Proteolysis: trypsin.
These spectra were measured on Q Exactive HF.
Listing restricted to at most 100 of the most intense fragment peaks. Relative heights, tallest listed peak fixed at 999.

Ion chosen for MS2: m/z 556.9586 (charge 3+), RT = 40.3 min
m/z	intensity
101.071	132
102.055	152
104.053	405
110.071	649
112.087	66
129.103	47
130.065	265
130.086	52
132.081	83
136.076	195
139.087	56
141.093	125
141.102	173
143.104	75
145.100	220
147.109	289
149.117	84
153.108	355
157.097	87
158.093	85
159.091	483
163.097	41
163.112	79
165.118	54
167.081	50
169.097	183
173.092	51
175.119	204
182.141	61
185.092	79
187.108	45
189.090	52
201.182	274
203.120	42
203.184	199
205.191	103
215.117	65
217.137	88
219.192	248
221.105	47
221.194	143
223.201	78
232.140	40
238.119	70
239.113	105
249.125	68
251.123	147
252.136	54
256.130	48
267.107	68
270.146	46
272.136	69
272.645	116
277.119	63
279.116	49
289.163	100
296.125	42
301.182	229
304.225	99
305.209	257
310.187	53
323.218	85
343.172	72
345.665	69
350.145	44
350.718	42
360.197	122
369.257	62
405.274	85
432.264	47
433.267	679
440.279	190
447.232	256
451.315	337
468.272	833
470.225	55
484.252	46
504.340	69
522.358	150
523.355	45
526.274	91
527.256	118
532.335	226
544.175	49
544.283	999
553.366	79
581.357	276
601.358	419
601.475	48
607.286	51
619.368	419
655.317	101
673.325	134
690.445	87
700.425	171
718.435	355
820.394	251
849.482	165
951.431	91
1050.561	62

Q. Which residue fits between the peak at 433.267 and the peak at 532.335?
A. That is a gap of 99.068, so it matches valine (V) (residue mass 99.068).

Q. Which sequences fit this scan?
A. (itraq8)-QVSVMFEPSAGGR (prob. 0.99)

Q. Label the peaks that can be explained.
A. y6 (544.283); b1 (433.267); b3-18 (601.358); b3 (619.368); immonium M (104.053); b4 (718.435); y5 (447.232); y8 (820.394); b2 (532.335); y1 (175.119); b4-18 (700.425); b5 (849.482); immonium E (102.055); y7 (673.325); immonium Q (101.071); y4 (360.197); y6-17 (527.256); y6(2+) (272.645); y7-18 (655.317); y3 (289.163); y6-18 (526.274); y9 (951.431); a4 (690.445); a1 (405.274); y1-17 (158.093); y4-17 (343.172); internal-PSA-18 (238.119); y3-17 (272.136); a2 (504.340); immonium R-17 (112.087); y2-17 (215.117); internal-PSA (256.130); y2 (232.140)

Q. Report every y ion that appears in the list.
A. y1, y2, y3, y4, y5, y6, y7, y8 and y9.

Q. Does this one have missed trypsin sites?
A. Missed cleavages: none.

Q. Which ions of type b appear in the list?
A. b1, b2, b3, b4 and b5.

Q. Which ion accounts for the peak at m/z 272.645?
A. m/z 272.645: y6(2+), the last 6 residues (PSAGGR), charge 2+.